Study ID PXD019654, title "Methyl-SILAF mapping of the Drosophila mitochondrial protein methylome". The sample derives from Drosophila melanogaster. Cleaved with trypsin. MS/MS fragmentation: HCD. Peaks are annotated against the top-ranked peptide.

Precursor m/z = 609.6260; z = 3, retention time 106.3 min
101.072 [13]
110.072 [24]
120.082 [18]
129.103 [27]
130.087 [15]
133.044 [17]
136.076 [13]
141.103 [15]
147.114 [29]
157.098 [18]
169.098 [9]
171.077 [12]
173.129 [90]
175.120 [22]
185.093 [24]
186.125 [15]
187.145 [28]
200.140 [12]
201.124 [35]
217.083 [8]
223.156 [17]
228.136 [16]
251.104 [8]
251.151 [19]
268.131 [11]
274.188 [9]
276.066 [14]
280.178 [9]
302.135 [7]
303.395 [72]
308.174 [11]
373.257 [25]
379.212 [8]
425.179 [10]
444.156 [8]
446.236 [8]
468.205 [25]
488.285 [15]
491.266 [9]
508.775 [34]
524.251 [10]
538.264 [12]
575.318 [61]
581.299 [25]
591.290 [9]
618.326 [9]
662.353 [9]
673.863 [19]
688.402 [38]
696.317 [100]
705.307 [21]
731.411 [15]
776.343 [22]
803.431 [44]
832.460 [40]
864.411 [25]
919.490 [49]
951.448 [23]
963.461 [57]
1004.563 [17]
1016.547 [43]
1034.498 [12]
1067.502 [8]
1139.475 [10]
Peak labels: y1+ +R = 175.120, y2+ +V = 274.188, y3+ +V = 373.257, y4+ +D = 488.285, y5+ +S = 575.318, y6+ +L = 688.402, y7+ +D = 803.431, y8+ +C[Carbamidomethyl] = 963.461, y9+ +A = 1034.498, b2+ +HI = 251.151, b3+ +G = 308.174, b4+ +C[Carbamidomethyl] = 468.205, b6+ +LD = 696.317, b8+ +PA = 864.411, b10+ +C[Carbamidomethyl]D = 1139.475, a2+ = 223.156, a3+ = 280.178, int SDV = 302.135, int DPAC[Carbamidomethyl] = 444.156, imm H = 110.072, imm C(cam) = 133.044
Candidate: HIGC[Carbamidomethyl]LDPAC[Carbamidomethyl]DLSDVVR
Conf.: 0.99
Calculated mass: 1825.8451 Da | Precursor mass error: +6.1 ppm | Taxon: Drosophila melanogaster | Observed mass: 1825.856 Da | Order not shown by the fragments: H1-I2, L5-D6